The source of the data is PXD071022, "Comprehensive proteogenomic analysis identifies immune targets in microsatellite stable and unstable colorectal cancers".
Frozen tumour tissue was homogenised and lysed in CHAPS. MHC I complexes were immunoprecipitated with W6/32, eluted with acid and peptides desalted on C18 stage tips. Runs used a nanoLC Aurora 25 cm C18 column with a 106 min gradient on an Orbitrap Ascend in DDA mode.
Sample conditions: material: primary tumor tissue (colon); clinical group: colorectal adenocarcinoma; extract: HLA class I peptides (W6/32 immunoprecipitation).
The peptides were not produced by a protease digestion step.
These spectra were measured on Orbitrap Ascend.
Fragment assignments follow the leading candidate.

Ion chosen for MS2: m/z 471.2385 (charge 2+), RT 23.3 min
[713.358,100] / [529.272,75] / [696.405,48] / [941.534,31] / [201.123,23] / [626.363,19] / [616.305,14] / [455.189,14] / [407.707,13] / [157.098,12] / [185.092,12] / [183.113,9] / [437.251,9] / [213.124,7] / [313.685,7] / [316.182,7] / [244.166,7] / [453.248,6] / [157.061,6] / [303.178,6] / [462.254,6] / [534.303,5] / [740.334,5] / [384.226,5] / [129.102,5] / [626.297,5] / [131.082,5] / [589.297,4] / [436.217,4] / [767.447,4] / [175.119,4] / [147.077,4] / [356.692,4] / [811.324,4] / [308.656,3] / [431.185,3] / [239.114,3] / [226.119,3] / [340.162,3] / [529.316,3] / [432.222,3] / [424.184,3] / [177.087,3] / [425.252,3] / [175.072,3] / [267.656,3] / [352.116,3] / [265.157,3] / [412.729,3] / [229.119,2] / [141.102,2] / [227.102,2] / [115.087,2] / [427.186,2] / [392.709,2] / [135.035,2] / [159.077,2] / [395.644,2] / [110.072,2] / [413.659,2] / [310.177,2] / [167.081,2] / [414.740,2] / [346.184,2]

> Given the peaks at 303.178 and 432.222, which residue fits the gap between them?
A gap of 129.044 fits glutamate (E), residue mass 129.043.

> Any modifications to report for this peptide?
No, none.

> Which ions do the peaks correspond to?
{"175.119": "y1", "303.178": "y3", "432.222": "y4", "529.272": "y5", "616.305": "y6", "308.656": "y6++", "713.358": "y7", "229.119": "b2", "201.123": "a2", "157.098": "int PS-CO", "167.081": "int PS-H2O", "185.092": "int PS", "227.102": "int PE"}

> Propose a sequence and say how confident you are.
{"EVPSPEAGR": "very strong, 99%"}

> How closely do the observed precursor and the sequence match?
Compared with the calculated m/z (471.2380), the error amounts to +1.1 ppm.